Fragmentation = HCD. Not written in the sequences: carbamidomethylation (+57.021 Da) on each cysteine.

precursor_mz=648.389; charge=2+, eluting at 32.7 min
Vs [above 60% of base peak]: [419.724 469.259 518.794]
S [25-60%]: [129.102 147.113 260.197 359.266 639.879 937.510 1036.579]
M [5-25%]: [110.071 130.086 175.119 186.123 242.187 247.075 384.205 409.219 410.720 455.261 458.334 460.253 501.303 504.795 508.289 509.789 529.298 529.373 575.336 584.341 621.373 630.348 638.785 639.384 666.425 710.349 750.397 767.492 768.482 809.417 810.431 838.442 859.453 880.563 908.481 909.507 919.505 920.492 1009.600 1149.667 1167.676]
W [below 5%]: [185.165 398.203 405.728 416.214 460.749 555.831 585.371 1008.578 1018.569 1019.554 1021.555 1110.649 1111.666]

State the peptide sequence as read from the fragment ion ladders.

Charge 2+ and m/z 648.389 put the neutral mass of the precursor at 1294.763 Da.

Series: y; read from: C-terminus; start: water plus a proton (19.018):
y1 147.113: +128.095 = K
y2 260.197: +113.084 = L/I
y3 359.266: +99.069 = V
y4 458.334: +99.068 = V
y5 529.373: +71.039 = A
y6 666.425: +137.052 = H
y8 880.563: +214.138 = tentatively L/I + T, order unknown
y9 1009.600: +129.037 = E
y10 1110.649: +101.049 = T
y11 1167.676: +57.027 = G
Difference between MH+ and the last y ion: 128.09 = K

For the b series, read from the N-terminus and start from a proton (1.007):
b2 186.123: +185.116 = tentatively G + K, order unknown
b4 416.214: +230.091 = tentatively E + T, or M + V, order unknown
b5 529.298: +113.084 = L/I
b6 630.348: +101.050 = T
b8 838.442: +208.094 = tentatively A + H, order unknown
b9 937.510: +99.068 = V
b10 1036.579: +99.069 = V
b11 1149.667: +113.088 = L/I
What remains between the final b ion and the whole peptide (MH+, less water)? 128.09 = K

The peptide in the match is KGTEITHAVVIK, at 1294.761 Da by calculation. The mass differences alone cannot distinguish L from I.

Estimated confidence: 99%
Ions assigned:
b9²⁺: 469.259
b10²⁺: 518.794
b8²⁺: 419.724
y1-H2O: 129.102
b10: 1036.579
y2: 260.197
y1: 147.113
b9: 937.510
y3: 359.266
parent-NH3²⁺: 639.879
parent-H2O²⁺: 639.384
y11: 1167.676
b11: 1149.667
b8: 838.442
y11²⁺: 584.341
b11²⁺: 575.336
b7²⁺: 384.205
y1-NH3: 130.086
y9: 1009.600
y8: 880.563
y6: 666.425
y5: 529.373
b2: 186.123
y4: 458.334
a5: 501.303
y2-H2O: 242.187
b10-H2O²⁺: 509.789
b9-H2O: 919.505
immonium H: 110.071
b6: 630.348
int(THAV): 409.219
b5: 529.298
b9-H2O²⁺: 460.253
b8-H2O²⁺: 410.720
b9-NH3: 920.492
b9-NH3²⁺: 460.749
a10: 1008.578
y10: 1110.649
b4-H2O: 398.203
b4: 416.214
b10-H2O: 1018.569
y10²⁺: 555.831
b10-NH3: 1019.554